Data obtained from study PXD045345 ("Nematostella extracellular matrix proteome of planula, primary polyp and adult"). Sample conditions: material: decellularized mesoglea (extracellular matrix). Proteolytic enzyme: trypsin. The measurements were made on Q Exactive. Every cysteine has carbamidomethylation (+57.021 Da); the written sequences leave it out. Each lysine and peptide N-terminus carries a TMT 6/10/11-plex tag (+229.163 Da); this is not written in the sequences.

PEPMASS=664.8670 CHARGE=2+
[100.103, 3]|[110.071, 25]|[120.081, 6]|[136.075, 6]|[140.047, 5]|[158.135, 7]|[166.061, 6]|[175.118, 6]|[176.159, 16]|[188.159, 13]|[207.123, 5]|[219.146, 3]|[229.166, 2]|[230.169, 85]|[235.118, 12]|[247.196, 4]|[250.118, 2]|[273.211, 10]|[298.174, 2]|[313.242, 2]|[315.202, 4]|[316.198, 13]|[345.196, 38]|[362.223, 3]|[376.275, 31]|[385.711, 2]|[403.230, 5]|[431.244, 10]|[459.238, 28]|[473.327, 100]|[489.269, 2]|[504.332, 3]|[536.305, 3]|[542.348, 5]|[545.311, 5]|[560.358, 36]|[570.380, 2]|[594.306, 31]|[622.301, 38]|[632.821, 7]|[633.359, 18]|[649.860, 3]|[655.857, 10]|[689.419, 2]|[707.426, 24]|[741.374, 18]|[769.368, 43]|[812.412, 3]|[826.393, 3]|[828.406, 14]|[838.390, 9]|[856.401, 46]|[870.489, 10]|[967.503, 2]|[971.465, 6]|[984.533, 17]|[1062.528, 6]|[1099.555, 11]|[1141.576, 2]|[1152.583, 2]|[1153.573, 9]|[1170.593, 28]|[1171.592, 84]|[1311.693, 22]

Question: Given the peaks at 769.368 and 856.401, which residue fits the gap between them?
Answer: The peaks are 87.033 apart, matching serine (S) with residue mass 87.032.

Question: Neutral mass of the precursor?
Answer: Subtract 1.00728 from the m/z and multiply the result by 2: 1327.719 Da.

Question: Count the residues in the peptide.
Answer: 7 residues long.

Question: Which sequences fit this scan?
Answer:
- DNYFSPK | secure, 99%

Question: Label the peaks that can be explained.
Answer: 120.081: imm(F); 136.075: imm(Y); 230.169: intact tag; 345.196: b1; 376.275: y1; 431.244: a2; 459.238: b2; 473.327: y2; 542.348: y3-H2O; 560.358: y3; 594.306: a3; 622.301: b3; 655.857: parent-H2O^2; 689.419: y4-H2O; 707.426: y4; 741.374: a4; 769.368: b4; 828.406: a5; 838.390: b5-H2O; 856.401: b5; 870.489: y5; 967.503: y6-NH3; 984.533: y6